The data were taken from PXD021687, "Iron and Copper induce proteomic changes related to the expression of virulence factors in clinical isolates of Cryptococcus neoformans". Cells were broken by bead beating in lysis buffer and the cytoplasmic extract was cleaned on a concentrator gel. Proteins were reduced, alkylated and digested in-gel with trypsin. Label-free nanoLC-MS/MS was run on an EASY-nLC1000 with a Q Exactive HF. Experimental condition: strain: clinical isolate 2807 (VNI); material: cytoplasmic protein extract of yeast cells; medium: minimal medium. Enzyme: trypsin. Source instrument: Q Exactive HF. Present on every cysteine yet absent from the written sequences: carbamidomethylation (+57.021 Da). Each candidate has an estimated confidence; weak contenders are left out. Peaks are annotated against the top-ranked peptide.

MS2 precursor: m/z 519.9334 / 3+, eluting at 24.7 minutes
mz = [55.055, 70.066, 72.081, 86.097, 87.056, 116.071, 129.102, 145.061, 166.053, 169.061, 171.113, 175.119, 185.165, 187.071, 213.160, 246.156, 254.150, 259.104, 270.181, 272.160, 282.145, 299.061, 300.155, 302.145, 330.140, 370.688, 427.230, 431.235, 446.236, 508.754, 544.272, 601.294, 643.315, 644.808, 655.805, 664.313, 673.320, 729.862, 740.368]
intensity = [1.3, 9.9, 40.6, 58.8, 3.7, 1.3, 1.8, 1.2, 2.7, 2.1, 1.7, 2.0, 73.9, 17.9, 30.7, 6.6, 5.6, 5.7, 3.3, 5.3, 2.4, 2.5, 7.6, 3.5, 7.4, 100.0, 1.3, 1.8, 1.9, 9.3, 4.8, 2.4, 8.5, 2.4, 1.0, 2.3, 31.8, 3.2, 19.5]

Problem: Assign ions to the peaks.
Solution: y1 = 175.119, y2 = 246.156, y4 = 446.236, y9++ = 508.754, y10++ = 544.272, y11++ = 601.294, y12++ = 644.808, y13++ = 673.320, y14++ = 729.862, b2 = 213.160, b3 = 270.181, y13-H2O++ = 664.313, a2 = 185.165, internal-GS = 145.061, internal-LG = 171.113, internal-GSN = 259.104, internal-GSNA = 330.140, Imm-P = 70.066, Imm-V = 72.081, Imm-L/I = 86.097, Imm-N = 87.056

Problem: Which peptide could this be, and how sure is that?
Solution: VLGSNAPESEKAEAR
How sure: 0.99
Likely co-fragmented peptide: EGIPPDQQR, 2+, precursor 520.26. Ions: b2 = 187.071, b3 = 300.155, y3 = 431.235, y5 = 643.315, y6 = 740.368